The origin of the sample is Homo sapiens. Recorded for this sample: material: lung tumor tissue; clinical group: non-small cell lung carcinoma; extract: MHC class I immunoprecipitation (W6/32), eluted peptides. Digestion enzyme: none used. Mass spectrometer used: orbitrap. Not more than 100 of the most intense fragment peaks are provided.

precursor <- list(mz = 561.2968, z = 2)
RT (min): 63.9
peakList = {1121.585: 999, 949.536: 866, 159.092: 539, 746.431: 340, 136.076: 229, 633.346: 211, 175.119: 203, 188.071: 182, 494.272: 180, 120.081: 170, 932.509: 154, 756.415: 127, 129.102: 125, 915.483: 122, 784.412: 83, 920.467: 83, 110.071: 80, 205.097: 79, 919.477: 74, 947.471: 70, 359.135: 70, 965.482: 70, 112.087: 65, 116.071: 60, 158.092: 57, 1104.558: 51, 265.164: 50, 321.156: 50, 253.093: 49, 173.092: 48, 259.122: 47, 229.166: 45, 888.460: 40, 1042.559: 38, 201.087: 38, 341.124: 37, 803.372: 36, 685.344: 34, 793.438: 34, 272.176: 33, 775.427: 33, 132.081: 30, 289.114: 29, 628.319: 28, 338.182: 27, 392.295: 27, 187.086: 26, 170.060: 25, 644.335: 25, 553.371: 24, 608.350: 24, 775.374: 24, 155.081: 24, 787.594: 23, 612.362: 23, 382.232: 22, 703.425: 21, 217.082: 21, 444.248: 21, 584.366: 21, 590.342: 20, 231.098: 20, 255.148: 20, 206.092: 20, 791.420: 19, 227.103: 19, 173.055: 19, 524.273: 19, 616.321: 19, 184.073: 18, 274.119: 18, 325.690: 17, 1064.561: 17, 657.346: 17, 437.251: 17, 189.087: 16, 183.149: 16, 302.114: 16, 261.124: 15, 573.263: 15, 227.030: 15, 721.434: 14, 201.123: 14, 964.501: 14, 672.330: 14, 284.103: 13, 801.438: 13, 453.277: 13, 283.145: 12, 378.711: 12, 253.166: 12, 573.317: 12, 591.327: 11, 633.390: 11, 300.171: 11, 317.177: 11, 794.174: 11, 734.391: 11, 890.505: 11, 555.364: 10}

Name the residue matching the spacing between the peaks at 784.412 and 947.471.
The separation is 163.059, consistent with tyrosine (Y) at residue mass 163.063.

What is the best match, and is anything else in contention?
GDWLRGVYR (high)

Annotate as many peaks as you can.
ion	m/z
p	1121.59
y7	949.54
imm. W	159.09
y6-NH3	746.43
imm. Y	136.08
y5-NH3	633.35
y1	175.12
y4	494.27
y7-NH3	932.51
a7	756.42
b7	784.41
a8	919.48
b8	947.47
b3	359.14
imm. R-NH3	112.09
y1-NH3	158.09
y2-NH3	321.16
b3-H2O	341.12
b6	685.34
internal WL-CO	272.18
b5	628.32
y2	338.18
y6²⁺	382.23
b2	173.06
y8-NH3²⁺	524.27
internal DW-CO	274.12
y5²⁺	325.69
y8	1064.56
a6	657.35
y3	437.25
internal DW	302.11
internal WL	300.17
y5-NH3²⁺	317.18

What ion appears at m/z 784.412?
That's b7 at m/z 784.412, in other words the first 7 residues (GDWLRGV), charge 1+.